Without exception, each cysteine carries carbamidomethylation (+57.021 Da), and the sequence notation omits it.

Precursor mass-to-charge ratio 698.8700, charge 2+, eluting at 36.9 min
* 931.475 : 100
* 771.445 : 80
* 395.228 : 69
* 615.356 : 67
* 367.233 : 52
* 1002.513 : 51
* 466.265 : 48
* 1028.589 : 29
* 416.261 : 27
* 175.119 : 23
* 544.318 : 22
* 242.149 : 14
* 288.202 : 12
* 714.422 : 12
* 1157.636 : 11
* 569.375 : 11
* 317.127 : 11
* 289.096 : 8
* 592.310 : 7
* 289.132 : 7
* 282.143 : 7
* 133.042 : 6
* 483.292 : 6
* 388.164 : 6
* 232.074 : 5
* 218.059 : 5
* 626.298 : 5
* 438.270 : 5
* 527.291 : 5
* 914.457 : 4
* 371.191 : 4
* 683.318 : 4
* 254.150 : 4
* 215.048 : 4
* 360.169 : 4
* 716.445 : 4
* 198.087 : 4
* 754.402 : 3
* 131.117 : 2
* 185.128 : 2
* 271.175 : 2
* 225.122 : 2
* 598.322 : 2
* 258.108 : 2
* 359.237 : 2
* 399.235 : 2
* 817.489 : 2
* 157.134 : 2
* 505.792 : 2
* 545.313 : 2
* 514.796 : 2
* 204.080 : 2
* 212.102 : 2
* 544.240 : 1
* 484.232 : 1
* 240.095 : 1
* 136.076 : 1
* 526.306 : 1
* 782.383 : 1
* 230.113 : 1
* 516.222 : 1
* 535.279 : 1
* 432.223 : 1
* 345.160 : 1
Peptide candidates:
1. (-17.03)-QGLLACGVAQGALR - 98%
Chemical formula: C59H101N19O18S | Mass error: -2.7 ppm | Explained intensity: 85% | Bonds covered: 11 of 13 | Species: Homo sapiens
Ions assigned:
mz,ion
133.04,C(cam) immonium
157.13,int(LA-CO)
175.12,y1
185.13,int(LA)
204.08,int(AC-CO)
218.06,int(CG)
232.07,int(AC)
242.15,int(GAL)
254.15,a3
271.18,y2-NH3
282.14,b3
288.20,y2
289.10,int(ACG)
317.13,int(CGV)
345.16,int(LAC)
359.24,y3
367.23,a4
388.16,int(ACGV)
395.23,b4
399.24,y4-NH3
416.26,y4
438.27,a5
466.27,b5
527.29,y5-NH3
544.32,y5
615.36,y6
626.30,b6
683.32,b7
714.42,y7
771.45,y8
782.38,b8
914.46,y9-NH3
931.48,y9
1002.51,y10

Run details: The sample under study is from Homo sapiens. Recorded for this sample: material: urine; clinical group: healthy; extract: protein fraction (ultrafiltration retentate, digested); fraction: fraction 3-5; method: LC-MS/MS, Q Exactive. Fragmentation was carried out by HCD.